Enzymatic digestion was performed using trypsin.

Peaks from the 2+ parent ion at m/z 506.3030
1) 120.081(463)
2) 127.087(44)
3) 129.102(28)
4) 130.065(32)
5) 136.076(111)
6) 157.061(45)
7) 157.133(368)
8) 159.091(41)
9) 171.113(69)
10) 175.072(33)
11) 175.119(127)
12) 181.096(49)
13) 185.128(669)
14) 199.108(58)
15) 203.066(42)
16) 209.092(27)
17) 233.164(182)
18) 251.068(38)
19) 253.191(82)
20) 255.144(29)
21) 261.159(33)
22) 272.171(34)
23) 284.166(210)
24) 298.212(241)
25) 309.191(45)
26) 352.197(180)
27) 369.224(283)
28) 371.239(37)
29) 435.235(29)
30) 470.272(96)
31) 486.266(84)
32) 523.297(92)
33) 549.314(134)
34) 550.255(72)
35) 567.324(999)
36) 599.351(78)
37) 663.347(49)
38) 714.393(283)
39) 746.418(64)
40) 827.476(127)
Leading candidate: ALLFPTPPR [secure, 99%]
Mods: none | Mass error: +0.1 ppm | Share of listed intensity explained: 81% | Bond coverage: 7 of 8 | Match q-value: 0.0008 | Protein match: L-fucose kinase (PTSG_11727, F2U0A4) | Measured neutral mass: 1010.591 Da | Residues the ladder does not order: A1-L2
Identified fragments: 567.32 y5, 185.13 b2, 120.08 imm(F), 157.13 a2, 369.22 y3, 714.39 y6, 298.21 b3, 284.17 y5++, 233.16 int. LF-CO, 352.20 y3-NH3, 549.31 y5-H2O, 827.48 y7, 175.12 y1, 470.27 y4, 171.11 int. PT-CO, 199.11 int. PT, 181.10 int. PT-H2O, 272.17 y2, 261.16 int. LF, 255.14 y2-NH3